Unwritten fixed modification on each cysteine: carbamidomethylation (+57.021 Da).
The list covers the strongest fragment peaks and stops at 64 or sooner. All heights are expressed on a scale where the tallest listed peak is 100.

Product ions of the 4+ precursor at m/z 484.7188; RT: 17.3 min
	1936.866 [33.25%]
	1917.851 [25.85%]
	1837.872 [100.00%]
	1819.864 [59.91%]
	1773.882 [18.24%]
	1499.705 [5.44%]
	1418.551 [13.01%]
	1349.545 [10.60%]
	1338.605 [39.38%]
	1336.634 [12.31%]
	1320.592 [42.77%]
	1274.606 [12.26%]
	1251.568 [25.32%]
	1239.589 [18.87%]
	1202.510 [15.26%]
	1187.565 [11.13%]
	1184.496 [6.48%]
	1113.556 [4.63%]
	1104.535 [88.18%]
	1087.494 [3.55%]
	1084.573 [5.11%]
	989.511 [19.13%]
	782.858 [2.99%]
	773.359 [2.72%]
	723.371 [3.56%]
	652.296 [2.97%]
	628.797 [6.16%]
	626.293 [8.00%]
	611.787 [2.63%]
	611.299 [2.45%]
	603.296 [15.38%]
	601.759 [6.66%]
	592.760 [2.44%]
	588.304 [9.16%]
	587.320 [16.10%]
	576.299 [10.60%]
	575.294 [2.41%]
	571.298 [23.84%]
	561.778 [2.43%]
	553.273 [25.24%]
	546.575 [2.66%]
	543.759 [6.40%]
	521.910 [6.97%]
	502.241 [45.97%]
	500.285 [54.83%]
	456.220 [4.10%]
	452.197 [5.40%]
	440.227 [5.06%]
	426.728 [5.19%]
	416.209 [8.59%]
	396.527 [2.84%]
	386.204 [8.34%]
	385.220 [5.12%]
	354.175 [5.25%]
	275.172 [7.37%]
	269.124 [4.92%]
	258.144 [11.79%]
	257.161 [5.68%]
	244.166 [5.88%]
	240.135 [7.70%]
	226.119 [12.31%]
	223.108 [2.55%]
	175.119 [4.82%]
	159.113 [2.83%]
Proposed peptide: ERFS(ph)PPRHDM(ox)SPQQK
Confidence: 0.99
Calculated monoisotopic mass: 1934.8458 Da
Precursor error: +0.1 ppm
Intensity explained: 50%
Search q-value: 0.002
Observed mass: 1934.846 Da
Residues whose order the peaks leave open: E1-S4, P6-H8, P12-Q13, Q14-K15
Ions assigned:
	1936.866 [33.25%] "none"
	1917.851 [25.85%] "none"
	1837.872 [100.00%] "none"
	1819.864 [59.91%] "none"
	1773.882 [18.24%] "none"
	1499.705 [5.44%] "none"
	1418.551 [13.01%] "b11-H2O"
	1349.545 [10.60%] "b10"
	1338.605 [39.38%] "b11-H3PO4"
	1336.634 [12.31%] "y11"
	1320.592 [42.77%] "none"
	1274.606 [12.26%] "none"
	1251.568 [25.32%] "b10-H3PO4"
	1239.589 [18.87%] "y10"
	1202.510 [15.26%] "b9"
	1187.565 [11.13%] "none"
	1184.496 [6.48%] "b9-H2O"
	1113.556 [4.63%] "none"
	1104.535 [88.18%] "b9-H3PO4"
	1087.494 [3.55%] "b8"
	1084.573 [5.11%] "none"
	989.511 [19.13%] "b8-H3PO4"
	782.858 [2.99%] "none"
	773.359 [2.72%] "none"
	723.371 [3.56%] "none"
	652.296 [2.97%] "none"
	628.797 [6.16%] "none"
	626.293 [8.00%] "b10-H3PO4++"
	611.787 [2.63%] "y10-NH3++"
	611.299 [2.45%] "y10-H2O++"
	603.296 [15.38%] "internal-PPRHD"
	601.759 [6.66%] "b9++"
	592.760 [2.44%] "b9-H2O++"
	588.304 [9.16%] "none"
	587.320 [16.10%] "y5"
	576.299 [10.60%] "none"
	575.294 [2.41%] "none"
	571.298 [23.84%] "none"
	561.778 [2.43%] "none"
	553.273 [25.24%] "none"
	546.575 [2.66%] "none"
	543.759 [6.40%] "none"
	521.910 [6.97%] "none"
	502.241 [45.97%] "b4-H3PO4"
	500.285 [54.83%] "y4"
	456.220 [4.10%] "none"
	452.197 [5.40%] "none"
	440.227 [5.06%] "none"
	426.728 [5.19%] "b7-H3PO4++"
	416.209 [8.59%] "none"
	396.527 [2.84%] "none"
	386.204 [8.34%] "y3-NH3"
	385.220 [5.12%] "y3-H2O"
	354.175 [5.25%] "internal-PQQ"
	275.172 [7.37%] "y2"
	269.124 [4.92%] "b2-NH3"
	258.144 [11.79%] "y2-NH3"
	257.161 [5.68%] "y2-H2O"
	244.166 [5.88%] "none"
	240.135 [7.70%] "none"
	226.119 [12.31%] "internal-PQ"
	223.108 [2.55%] "none"
	175.119 [4.82%] "none"
	159.113 [2.83%] "none"

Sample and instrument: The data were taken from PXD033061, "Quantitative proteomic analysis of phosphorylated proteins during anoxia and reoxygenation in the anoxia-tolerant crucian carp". The sample originates from Carassius carassius. Sample details: material: brain; extract: phosphopeptides (TiO2 enrichment). The digestion used trypsin. Which instrument? Q Exactive.